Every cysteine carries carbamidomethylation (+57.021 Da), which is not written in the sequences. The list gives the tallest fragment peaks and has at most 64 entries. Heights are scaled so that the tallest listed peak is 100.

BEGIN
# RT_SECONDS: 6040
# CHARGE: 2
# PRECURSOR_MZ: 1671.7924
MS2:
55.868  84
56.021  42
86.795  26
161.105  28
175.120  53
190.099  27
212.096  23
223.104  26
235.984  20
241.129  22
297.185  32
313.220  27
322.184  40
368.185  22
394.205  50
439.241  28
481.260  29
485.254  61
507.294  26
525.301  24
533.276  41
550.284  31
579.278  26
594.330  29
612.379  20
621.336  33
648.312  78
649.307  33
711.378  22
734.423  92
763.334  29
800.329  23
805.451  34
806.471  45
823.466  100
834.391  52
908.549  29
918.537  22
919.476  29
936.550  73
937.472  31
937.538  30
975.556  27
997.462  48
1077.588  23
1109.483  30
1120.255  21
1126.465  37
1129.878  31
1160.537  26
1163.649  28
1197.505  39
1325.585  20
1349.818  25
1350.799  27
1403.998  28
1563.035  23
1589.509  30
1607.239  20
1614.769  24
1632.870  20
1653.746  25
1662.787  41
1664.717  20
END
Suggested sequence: GGPGVASILAIGTSNPSNYFNQAEYADYYFR, highly likely
Mods: none | Formula: C152H216N38O48 | Share of listed intensity explained: 42% | Backbone bonds with an ion: 12 of 30 | Precursor neutral mass: 3341.570 Da
What each peak is: 175.120: y1; 322.184: y2; 485.254: y3; 525.301: int(PGVASI); 621.336: b8-H2O; 648.312: y4; 734.423: b9-H2O; 763.334: y5; 805.451: b10-H2O; 823.466: b10; 834.391: y6; 908.549: a11; 918.537: b11-H2O; 936.550: b11; 975.556: b12-H2O; 1126.465: y8; 1163.649: b14-H2O; 1197.505: y9; 1325.585: y10; 1614.769: y29 2+; 1662.787: precursor-H2O 2+

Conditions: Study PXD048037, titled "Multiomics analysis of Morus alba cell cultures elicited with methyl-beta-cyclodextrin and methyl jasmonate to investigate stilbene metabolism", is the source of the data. Organism: Morus alba. Sample details: material: suspension culture cells; extract: total protein, phenol extraction, tryptic digest; treatment: control (unelicited); time: 72 h. The digesting enzyme was trypsin. The peptide ions were fragmented by CID; the mass spectrometer was 6550 iFunnel Q-TOF LC/MS.